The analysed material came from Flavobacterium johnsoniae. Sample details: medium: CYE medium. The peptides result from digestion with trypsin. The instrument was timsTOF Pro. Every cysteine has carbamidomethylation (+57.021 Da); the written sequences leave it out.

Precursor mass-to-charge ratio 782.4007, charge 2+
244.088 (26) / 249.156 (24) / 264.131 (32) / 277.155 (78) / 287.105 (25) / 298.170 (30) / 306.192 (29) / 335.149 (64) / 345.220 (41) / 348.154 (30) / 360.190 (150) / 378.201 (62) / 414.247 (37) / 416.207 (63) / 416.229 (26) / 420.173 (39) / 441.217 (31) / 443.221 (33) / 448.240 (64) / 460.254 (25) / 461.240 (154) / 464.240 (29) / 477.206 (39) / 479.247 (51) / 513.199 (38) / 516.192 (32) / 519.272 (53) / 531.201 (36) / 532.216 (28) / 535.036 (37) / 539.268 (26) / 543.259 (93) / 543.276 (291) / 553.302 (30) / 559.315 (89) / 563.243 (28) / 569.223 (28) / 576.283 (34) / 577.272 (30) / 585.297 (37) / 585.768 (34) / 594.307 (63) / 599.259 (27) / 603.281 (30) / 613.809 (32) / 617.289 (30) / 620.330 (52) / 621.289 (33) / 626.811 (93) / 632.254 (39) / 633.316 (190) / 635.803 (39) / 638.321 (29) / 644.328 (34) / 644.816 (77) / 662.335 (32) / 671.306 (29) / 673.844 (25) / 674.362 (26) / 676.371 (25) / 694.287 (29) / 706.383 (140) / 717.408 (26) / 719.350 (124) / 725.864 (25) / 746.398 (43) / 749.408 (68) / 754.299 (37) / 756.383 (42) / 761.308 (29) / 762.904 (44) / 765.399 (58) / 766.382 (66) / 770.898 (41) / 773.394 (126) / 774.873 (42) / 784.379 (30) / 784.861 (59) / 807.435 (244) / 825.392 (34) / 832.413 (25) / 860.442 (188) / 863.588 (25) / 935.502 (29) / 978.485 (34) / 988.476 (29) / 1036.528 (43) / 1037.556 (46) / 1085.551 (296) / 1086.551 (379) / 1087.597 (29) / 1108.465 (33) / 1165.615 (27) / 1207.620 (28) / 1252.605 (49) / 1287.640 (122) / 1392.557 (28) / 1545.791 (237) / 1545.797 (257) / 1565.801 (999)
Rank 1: LYTTPQNLNAICR - 0.99
Mass error: -0.4 ppm
Explained intensity: 34%
Protein match: Transcriptional regulator, AraC family (Fjoh_2992, A5FFK1)
Location: 191-203
Taxon: Flavobacterium johnsoniae
Peak assignments: 249.156: a2+, 277.155: b2+, 335.149: y2+, 360.190: b3-H2O+, 378.201: b3+, 448.240: y3+, 461.240: b4-H2O+, 479.247: b4+, 519.272: y4+, 543.276: y9++, 585.297: y10-NH3++, 633.316: y5+, 635.803: y11-NH3++, 638.321: internal PQNLNA, 644.328: y11++, 725.864: y12++, 746.398: y6+, 773.394: precursor-H2O++, 860.442: y7+, 1085.551: y9+, 1086.551: y9+ isotope, 1287.640: y11+